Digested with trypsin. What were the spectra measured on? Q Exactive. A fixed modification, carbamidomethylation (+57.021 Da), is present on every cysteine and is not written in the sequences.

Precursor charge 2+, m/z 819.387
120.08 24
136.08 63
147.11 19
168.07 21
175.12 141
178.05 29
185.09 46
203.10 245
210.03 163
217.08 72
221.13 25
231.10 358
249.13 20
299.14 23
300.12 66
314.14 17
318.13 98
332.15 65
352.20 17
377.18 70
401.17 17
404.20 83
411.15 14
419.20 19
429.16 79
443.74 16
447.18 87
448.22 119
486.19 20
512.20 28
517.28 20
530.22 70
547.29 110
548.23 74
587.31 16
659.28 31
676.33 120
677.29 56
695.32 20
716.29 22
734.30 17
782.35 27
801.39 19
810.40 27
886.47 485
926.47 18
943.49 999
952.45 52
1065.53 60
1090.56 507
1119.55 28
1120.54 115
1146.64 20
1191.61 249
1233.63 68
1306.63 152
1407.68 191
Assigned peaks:
175.12 y1 +R
377.18 y3 +SD
448.22 y4 +A
547.29 y5 +V
676.33 y6 +E
886.47 y8 +PI
443.74 y8++
943.49 y9 +G
1090.56 y10 +F
1191.61 y11 +T
1306.63 y12 +D
1407.68 y13 +T
231.10 b2 +TE
332.15 b3 +T
447.18 b4 +D
548.23 b5 +T
926.47 y9-NH3
587.31 y11-H2O++
314.14 b3-H2O
429.16 b4-H2O
530.22 b5-H2O
677.29 b6-H2O
734.30 b7-H2O
203.10 a2
810.40 precursor-H2O++
217.08 TD internal
221.13 TF-CO internal
249.13 TF internal
300.12 TDT-H2O internal
318.13 TDT internal
120.08 immonium F
Proposed peptide: TETDTFGPIEVASDR
Confidence: 99%
PTMs: none; Matched intensity: 81%; Cleavages seen: 11 of 14; Order not shown by the fragments: T1-E2, P8-I9, S13-D14